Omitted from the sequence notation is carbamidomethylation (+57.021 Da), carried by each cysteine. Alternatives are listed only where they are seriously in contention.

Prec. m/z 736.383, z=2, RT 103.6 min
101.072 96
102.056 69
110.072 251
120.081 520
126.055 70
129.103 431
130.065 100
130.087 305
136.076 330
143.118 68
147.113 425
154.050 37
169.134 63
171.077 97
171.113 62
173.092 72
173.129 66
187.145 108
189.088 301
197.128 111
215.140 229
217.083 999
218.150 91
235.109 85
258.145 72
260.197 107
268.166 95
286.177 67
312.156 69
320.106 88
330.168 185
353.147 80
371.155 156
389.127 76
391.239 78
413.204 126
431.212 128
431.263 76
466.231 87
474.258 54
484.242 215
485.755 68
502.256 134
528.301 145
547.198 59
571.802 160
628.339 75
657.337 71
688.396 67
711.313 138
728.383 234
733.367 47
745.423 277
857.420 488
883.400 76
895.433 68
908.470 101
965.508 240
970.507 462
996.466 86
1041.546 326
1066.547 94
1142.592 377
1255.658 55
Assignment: SEITAIEAEHMLK (99%)
Mods: none
Formula: C63H106N16O22S
Monoisotopic mass: 1470.7388 Da
Intensity explained: 66%
Protein: Glycogen [starch] synthase, liver (GYS2, P54840)
Organism: Homo sapiens
Annotation:
101.072 96 none
102.056 69 Imm-E
110.072 251 Imm-H
120.081 520 none
126.055 70 none
129.103 431 y1-H2O
130.065 100 none
130.087 305 y1-NH3
136.076 330 none
143.118 68 none
147.113 425 y1
154.050 37 none
169.134 63 none
171.077 97 none
171.113 62 none
173.092 72 internal TA
173.129 66 none
187.145 108 internal IT-CO
189.088 301 a2
197.128 111 internal IT-H2O
215.140 229 internal IT
217.083 999 b2
218.150 91 none
235.109 85 none
258.145 72 none
260.197 107 y2
268.166 95 internal ITA-H2O
286.177 67 internal ITA
312.156 69 b3-H2O
320.106 88 none
330.168 185 b3
353.147 80 none
371.155 156 none
389.127 76 none
391.239 78 y3
413.204 126 b4-H2O
431.212 128 b4
431.263 76 none
466.231 87 none
474.258 54 a5
484.242 215 b5-H2O
485.755 68 y8++
502.256 134 b5
528.301 145 y4
547.198 59 none
571.802 160 y10++
628.339 75 y11++
657.337 71 y5
688.396 67 none
711.313 138 none
728.383 234 y6
733.367 47 none
745.423 277 none
857.420 488 y7
883.400 76 none
895.433 68 none
908.470 101 none
965.508 240 none
970.507 462 y8
996.466 86 none
1041.546 326 y9
1066.547 94 none
1142.592 377 y10
1255.658 55 y11

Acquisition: The sample under study is from Homo sapiens. Experimental condition: method: Q Exactive, LC-MS/MS. Fragment ions were generated by HCD.